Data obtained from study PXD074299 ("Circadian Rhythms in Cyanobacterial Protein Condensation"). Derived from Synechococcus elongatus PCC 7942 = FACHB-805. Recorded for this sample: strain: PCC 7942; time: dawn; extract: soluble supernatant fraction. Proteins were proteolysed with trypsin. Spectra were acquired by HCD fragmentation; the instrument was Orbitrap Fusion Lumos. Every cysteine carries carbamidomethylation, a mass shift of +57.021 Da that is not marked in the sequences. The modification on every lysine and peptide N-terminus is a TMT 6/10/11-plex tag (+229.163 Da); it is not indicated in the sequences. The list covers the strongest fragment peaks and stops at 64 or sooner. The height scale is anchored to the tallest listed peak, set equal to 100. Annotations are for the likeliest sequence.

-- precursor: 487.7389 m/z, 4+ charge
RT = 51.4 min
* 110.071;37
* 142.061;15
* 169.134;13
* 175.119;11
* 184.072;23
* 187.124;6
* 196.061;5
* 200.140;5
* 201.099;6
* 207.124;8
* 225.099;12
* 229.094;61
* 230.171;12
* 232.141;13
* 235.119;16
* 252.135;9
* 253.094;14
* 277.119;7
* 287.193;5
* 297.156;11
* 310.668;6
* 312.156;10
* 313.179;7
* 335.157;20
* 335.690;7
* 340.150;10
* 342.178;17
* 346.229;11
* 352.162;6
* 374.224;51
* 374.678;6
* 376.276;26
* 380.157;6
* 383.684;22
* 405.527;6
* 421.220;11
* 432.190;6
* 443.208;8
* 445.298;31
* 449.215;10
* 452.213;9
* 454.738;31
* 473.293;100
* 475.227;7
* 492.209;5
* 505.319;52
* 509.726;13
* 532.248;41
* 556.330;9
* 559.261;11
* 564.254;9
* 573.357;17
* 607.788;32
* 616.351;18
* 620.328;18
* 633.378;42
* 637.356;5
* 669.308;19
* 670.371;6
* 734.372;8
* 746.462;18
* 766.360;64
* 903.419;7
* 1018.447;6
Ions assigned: y(1) +R 175.119 | y(2) +G 232.141 | y(5) +GGE 475.227 | y(6) +G 532.248 | y(7) +H 669.308 | y(7)^2+ 335.157 | y(8) +P 766.360 | y(8)^2+ 383.684 | y(9) +H 903.419 | y(9)^2+ 452.213 | y(10) +D 1018.447 | y(10)^2+ 509.726 | y(10)^3+ 340.150 | y(11)^2+ +V 559.261 | y(12)^2+ +P 607.788 | y(12)^3+ 405.527 | b(1) +G 287.193 | b(2) +S 374.224 | b(3) +V 473.293 | b(4) +M(ox) 620.328 | b(5) +N 734.372 | y(8)-H2O^2+ 374.678 | y(9)-H2O^2+ 443.208 | b(4)-CH4SO 556.330 | b(5)-CH4SO 670.371 | a(2) 346.229 | a(3) 445.298 | internal HP-CO 207.124 | internal DH-CO 225.099 | internal HP 235.119 | internal DH 253.094 | internal PVD 312.156 | internal VDH 352.162 | internal PVDH 449.215 | imm H 110.071 | tag ion 230.171
Plausible peptides:
1. GSVM(ox)NPVDHPHGGGEGR - 99%
Formula: C77[13C]4H127N26[15N]O27S | Intensity explained: 60% | Backbone bonds with an ion: 14 of 16 | Neutral mass: 1946.926 Da